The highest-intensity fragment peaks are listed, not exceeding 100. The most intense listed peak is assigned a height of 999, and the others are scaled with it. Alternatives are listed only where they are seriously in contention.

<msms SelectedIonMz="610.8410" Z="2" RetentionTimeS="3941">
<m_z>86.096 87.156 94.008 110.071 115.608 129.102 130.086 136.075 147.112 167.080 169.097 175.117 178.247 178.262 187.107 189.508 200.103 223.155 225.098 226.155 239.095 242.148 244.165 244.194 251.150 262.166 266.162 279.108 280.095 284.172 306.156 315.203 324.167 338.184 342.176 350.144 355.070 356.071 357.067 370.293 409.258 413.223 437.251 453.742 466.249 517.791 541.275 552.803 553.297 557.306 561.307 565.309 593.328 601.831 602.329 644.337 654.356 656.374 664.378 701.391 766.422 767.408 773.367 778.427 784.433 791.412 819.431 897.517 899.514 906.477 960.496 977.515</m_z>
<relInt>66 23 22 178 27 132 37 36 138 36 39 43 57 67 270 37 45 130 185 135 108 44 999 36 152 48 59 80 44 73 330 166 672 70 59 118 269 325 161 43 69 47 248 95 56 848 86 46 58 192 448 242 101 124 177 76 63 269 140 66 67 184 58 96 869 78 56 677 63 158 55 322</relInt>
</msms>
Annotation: y1 at 147.112 | y2 at 244.165 | y3 at 315.203 | y5 at 557.306 | y6 at 656.374 | y7 at 784.433 | y8 at 897.517 | y9++ at 517.791 | y10++ at 561.307 | b2 at 187.107 | b3 at 324.167 | b4 at 437.251 | b5 at 565.309 | b6 at 664.378 | b7 at 778.427 | b8 at 906.477 | b8++ at 453.742 | b9 at 977.515 | y1-H2O at 129.102 | y1-NH3 at 130.086 | y2-H2O at 226.155 | y7-NH3 at 767.408 | b2-H2O at 169.097 | b3-H2O at 306.156 | b9-NH3 at 960.496 | a4 at 409.258 | precursor-H2O++ at 601.831 | precursor-NH3++ at 602.329 | QA internal at 200.103 | HI-CO internal at 223.155 | SH internal at 225.098 | IQ internal at 242.148 | HI internal at 251.150 | SHI internal at 338.184 | QVN internal at 342.176 | immonium L/I at 86.096 | immonium H at 110.071
Matches:
- VSHIQVNQAPK | 99%
Modified residues: none
Calculated monoisotopic mass: 1219.6673 Da
Intensity explained: 77%
Specificity: one end was not made by the enzyme

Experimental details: Sample conditions: organism: Saccharomyces cerevisiae. Digested with trypsin. The fragmentation method was HCD.